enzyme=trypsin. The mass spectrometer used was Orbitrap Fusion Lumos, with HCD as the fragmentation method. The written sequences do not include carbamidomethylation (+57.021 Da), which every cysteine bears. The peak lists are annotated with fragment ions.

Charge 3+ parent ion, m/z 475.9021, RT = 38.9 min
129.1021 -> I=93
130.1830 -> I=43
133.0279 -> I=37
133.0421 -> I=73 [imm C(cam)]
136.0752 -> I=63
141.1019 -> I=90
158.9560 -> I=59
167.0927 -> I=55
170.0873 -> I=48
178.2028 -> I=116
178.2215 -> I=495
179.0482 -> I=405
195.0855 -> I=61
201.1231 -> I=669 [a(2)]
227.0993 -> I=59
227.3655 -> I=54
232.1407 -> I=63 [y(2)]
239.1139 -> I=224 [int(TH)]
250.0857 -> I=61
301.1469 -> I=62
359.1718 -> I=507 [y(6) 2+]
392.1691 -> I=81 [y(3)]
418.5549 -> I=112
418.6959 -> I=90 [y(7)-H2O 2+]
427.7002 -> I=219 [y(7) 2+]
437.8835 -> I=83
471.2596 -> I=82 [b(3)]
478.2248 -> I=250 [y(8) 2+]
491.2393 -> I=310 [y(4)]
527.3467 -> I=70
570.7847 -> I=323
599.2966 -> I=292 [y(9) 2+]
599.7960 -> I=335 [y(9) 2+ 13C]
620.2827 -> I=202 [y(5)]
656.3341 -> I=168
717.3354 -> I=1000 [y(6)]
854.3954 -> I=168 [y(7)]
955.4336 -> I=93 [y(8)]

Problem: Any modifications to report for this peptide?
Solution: Yes, a diglycine remnant of ubiquitin on K3.

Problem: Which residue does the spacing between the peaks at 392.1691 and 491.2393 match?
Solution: A gap of 99.0702 fits valine (V), residue mass 99.0684.

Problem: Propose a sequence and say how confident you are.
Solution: DLK[GG]THPEVCGR
Confidence: 99%
Other contenders: none in contention

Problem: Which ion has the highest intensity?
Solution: At m/z 717.3354 the ion is y(6), which denotes the last 6 residues (PEVCGR), charge 1+.